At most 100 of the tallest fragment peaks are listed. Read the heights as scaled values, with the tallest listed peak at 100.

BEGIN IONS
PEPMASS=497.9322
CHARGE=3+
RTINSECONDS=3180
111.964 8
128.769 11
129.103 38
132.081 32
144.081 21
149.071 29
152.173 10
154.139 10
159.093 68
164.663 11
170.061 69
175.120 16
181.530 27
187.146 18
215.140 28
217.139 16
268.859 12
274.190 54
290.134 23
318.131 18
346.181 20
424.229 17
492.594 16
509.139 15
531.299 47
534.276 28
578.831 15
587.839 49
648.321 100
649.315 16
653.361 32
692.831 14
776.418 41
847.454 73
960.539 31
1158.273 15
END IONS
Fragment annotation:
175.120  y1
274.190  y2
534.276  y4
648.321  y5
776.418  y6
847.454  y7
424.229  y7++
960.539  y8
531.299  y9++
587.839  y10++
653.361  y11++
318.131  b2
578.831  y10-H2O++
290.134  a2
187.146  internal-LT-CO
215.140  internal-LT
346.181  internal-MLT
159.093  W immonium
Plausible peptides: {"WMLTLAKNMEVR": "99%"}
Mods: none | Monoisotopic mass: 1490.7738 Da | Precursor error: +0.7 ppm | From protein: 2',3'-cyclic-nucleotide 3'-phosphodiesterase (CNP, P09543) | Protein positions: 380-391 | Measured neutral mass: 1490.775 Da | Residues the ladder does not order: M9-E10

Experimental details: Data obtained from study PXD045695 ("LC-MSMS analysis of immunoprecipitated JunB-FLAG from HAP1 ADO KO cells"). Sample source (organism): Homo sapiens. Protein cleavage by trypsin. Measured on Orbitrap Eclipse (HCD).